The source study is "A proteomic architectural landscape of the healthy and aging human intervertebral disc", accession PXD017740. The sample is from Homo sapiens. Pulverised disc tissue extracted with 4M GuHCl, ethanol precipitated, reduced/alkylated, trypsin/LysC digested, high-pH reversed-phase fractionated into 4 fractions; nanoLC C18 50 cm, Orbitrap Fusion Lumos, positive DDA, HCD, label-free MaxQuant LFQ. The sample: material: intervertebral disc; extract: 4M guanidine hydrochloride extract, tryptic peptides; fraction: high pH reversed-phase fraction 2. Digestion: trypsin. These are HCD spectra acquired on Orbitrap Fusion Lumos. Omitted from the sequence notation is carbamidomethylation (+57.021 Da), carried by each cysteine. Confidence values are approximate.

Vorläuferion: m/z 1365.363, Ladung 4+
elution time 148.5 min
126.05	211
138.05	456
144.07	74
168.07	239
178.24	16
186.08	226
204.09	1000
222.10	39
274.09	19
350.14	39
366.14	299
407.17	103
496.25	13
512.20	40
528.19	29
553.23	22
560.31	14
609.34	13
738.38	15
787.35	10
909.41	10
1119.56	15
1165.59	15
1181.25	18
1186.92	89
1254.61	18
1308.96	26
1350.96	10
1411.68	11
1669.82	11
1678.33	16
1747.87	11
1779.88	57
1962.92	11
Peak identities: none
ID: no reliable match